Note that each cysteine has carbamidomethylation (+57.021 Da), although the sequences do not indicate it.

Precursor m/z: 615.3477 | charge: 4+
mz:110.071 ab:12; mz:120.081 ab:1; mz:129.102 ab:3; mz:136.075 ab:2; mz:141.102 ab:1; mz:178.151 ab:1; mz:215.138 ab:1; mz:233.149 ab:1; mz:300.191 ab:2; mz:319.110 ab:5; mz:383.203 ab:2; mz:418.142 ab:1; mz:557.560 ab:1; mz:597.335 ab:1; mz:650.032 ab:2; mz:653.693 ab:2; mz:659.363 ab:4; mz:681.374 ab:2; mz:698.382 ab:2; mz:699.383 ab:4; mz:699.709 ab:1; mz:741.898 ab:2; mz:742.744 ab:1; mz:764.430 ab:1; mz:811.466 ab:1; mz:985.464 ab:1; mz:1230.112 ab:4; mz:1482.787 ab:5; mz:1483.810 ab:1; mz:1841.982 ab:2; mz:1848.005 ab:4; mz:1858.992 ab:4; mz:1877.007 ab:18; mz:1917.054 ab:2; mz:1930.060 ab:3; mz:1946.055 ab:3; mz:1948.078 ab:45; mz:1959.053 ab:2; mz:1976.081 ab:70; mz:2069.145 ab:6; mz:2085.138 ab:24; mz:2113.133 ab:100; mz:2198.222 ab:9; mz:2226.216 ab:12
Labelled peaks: {"233.15": "y_2 +LT", "1482.79": "b_13", "741.90": "b_13^2+", "597.34": "b_16^3+ +LPP", "1877.01": "b_17 +S", "1976.08": "b_18 +V", "659.36": "b_18^3+", "2113.13": "b_19 +H", "2226.22": "b_20 +L", "742.74": "b_20^3+", "215.14": "y_2-H2O", "1858.99": "b_17-H2O", "1959.05": "b_18-NH3", "141.10": "a_2", "1948.08": "a_18", "2085.14": "a_19", "2198.22": "a_20", "110.07": "Imm-H", "120.08": "Imm-F"}
Candidate sequences:
1. APPRTQFSGLRRDLPPSVHLLT | good, 90%
Modifications: none; Theoretical neutral mass: 2457.3605 Da; Mass error: +0.5 ppm; Share of listed intensity explained: 85%; Observed mass: 2457.362 Da; Stretches of unproven order: A1-D13, L14-P16, L21-T22

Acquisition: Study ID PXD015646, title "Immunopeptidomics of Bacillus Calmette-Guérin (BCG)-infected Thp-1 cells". Undigested sample; no protease applied. Run on Orbitrap Fusion Lumos.